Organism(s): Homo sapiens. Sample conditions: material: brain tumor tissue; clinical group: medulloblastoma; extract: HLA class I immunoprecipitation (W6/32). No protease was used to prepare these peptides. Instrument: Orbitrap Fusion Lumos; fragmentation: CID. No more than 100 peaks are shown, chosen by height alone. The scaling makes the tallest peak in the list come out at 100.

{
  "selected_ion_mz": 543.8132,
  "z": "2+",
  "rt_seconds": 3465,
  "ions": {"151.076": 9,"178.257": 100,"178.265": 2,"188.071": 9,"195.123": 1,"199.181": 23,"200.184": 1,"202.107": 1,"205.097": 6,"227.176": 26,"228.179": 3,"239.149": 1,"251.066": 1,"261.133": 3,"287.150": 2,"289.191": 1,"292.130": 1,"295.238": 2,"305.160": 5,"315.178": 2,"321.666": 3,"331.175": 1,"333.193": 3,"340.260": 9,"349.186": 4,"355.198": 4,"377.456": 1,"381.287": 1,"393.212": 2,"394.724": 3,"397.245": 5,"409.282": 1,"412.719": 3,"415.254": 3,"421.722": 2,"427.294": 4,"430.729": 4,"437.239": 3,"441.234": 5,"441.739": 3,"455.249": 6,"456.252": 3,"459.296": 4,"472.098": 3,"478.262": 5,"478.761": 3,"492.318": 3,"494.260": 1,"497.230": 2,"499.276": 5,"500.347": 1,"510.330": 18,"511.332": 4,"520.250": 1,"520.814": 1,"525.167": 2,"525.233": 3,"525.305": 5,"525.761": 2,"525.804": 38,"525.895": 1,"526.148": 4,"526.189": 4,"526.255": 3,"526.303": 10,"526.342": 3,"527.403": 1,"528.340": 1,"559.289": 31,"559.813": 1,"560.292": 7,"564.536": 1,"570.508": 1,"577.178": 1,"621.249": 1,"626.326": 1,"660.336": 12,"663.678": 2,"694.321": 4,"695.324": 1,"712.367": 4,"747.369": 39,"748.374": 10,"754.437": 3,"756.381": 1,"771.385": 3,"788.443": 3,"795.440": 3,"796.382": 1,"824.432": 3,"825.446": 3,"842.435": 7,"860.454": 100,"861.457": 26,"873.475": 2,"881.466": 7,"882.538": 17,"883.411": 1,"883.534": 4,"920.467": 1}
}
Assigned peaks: y1 +W = 205.097; y2 +K = 333.193; y4 +PE = 559.289; y5 +T = 660.336; y6 +S = 747.369; y7 +I = 860.454; y7^2+ = 430.729; b2 +II = 227.176; b3 +I = 340.260; b4 +S = 427.294; b5 +T = 528.340; b7 +PE = 754.437; b8 +K = 882.538; y5-18^2+ = 321.666; y7-18 = 842.435; y7-18^2+ = 421.722; y8-18^2+ = 478.262; b4-18 = 409.282; b5-18 = 510.330; a2 = 199.181; a5 = 500.347; int(PEK) = 355.198; int(IIST) = 415.254; a2 isotope = 200.184; b2 isotope = 228.179; y8-18^2+ isotope = 478.761; b5-18 isotope = 511.332; y4 isotope = 560.292; y6 isotope = 748.374; y7 isotope = 861.457
Call: IIISTPEKW [very high, 99%]
Mods: none | Explained intensity: 53% | Cleavages seen: 6 of 8 | Source protein: U5 small nuclear ribonucleoprotein 200 kDa helicase (SNRNP200, O75643) | Protein positions: 1424-1432 | Taxon: Homo sapiens | Precursor neutral mass: 1085.612 Da